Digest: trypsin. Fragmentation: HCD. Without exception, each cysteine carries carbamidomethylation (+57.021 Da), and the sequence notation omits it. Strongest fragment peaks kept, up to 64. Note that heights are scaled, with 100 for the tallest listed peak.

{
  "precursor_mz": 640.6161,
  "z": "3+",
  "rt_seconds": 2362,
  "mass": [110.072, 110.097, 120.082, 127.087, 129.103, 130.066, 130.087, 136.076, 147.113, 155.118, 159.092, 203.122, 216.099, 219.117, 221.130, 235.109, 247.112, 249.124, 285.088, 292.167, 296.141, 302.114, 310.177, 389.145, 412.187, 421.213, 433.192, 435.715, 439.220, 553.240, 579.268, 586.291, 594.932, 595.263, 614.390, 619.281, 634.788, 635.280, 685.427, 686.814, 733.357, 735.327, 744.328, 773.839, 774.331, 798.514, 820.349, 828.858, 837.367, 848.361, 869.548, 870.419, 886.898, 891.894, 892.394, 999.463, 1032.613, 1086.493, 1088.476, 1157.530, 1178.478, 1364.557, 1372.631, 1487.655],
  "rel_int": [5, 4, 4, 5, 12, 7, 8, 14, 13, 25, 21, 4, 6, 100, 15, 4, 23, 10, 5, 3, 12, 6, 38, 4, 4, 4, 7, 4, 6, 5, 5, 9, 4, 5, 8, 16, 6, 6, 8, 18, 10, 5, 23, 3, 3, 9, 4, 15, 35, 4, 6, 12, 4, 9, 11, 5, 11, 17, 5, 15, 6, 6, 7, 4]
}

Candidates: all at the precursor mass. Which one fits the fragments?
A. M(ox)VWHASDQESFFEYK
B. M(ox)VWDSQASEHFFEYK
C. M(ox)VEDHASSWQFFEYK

Option: B; peptide: M(ox)VWDSQASEHFFEYK.

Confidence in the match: 99%
Peak assignments:
m/z 219.12: a2
m/z 310.18: y2
m/z 837.37: y13++
m/z 744.33: y12++
m/z 247.11: b2
m/z 159.09: immonium W
m/z 686.81: y11++
m/z 1086.49: y8
m/z 619.28: prec-CH4SO+++
m/z 828.86: y13-NH3++
m/z 1157.53: y9
m/z 136.08: immonium Y
m/z 147.11: y1
m/z 870.42: y6
m/z 129.10: y1-H2O
m/z 733.36: y5
m/z 586.29: y4
m/z 130.09: y1-NH3
m/z 1372.63: y11
m/z 433.19: b3
m/z 634.79: y10-NH3++
m/z 302.11: int WD
m/z 216.10: int SQ
m/z 439.22: y3
m/z 110.07: immonium H
m/z 579.27: y9++
m/z 999.46: y7
m/z 735.33: y12-H2O++
m/z 120.08: immonium F
m/z 1487.66: y12
m/z 435.72: y6++
m/z 886.90: y14++
m/z 389.15: int WDS
m/z 421.21: y3-H2O
m/z 292.17: y2-H2O